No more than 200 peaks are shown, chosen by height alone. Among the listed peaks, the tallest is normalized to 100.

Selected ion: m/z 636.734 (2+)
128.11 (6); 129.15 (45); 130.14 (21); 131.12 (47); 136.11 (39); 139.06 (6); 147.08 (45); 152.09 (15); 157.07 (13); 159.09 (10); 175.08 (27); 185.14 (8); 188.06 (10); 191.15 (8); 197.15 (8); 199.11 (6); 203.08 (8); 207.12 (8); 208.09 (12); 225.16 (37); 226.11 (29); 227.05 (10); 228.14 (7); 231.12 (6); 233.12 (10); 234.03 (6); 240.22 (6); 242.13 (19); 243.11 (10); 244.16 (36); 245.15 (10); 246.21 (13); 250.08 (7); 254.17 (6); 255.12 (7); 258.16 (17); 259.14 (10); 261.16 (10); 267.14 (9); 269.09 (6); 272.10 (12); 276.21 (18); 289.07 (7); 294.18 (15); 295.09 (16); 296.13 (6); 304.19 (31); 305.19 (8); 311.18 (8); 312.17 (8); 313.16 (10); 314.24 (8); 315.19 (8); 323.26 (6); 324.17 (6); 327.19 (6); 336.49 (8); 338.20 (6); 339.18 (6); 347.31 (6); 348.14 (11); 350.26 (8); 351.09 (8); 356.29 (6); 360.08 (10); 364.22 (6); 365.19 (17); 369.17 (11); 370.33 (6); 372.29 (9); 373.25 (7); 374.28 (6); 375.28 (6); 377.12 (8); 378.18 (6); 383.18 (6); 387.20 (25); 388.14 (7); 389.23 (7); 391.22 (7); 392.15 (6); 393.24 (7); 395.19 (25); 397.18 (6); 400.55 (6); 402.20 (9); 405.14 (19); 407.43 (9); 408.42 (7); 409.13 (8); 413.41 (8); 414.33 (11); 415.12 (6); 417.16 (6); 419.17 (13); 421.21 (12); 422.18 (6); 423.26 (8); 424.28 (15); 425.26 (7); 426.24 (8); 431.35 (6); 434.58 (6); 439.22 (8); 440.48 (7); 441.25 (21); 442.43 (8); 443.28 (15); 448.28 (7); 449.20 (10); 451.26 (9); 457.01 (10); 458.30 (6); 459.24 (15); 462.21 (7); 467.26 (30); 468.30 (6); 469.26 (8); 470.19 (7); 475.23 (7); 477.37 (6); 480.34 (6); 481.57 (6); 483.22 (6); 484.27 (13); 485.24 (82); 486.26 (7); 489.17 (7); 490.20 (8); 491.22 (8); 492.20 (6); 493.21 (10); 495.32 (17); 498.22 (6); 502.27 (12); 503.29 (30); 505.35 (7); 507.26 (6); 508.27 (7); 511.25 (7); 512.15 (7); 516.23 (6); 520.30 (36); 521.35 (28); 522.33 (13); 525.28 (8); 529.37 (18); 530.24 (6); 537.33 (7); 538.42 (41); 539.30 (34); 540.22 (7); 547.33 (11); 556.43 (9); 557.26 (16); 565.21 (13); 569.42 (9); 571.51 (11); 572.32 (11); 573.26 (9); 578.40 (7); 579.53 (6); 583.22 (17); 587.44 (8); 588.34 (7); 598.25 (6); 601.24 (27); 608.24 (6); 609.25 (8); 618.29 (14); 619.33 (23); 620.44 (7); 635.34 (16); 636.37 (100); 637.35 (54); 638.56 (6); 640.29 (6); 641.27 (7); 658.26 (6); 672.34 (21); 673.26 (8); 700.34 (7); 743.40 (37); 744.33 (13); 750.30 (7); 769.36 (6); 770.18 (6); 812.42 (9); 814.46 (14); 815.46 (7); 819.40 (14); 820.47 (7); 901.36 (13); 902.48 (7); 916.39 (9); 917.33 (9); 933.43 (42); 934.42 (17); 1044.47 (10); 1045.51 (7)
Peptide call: LQNS(+79.97)DDDEEK
Estimated probability: 99%
Runners-up: none
Elemental formula: C46H74N13O27P | Monoisotopic mass: 1271.4555 Da | Matched intensity: 13% | Backbone bonds with an ion: 7 of 9 | Measured neutral mass: 1271.453 Da | Order not fixed by the main ion series: L1-Q2
Peak assignments: 129.15 [y1-18], 147.08 [y1], 225.16 [b2-17], 242.13 [b2], 276.21 [y2], 338.20 [b3-18], 356.29 [b3], 405.14 [y3], 467.26 [y8-98^2+], 520.30 [y4], 750.30 [y6], 933.43 [y8-98], 934.42 [y8-98 iso1]

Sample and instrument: In terms of species, the sample is from Mus musculus. Analysis was carried out on Orbitrap Fusion Lumos. Low-resolution MS/MS; allow 0.5 m/z on fragment masses.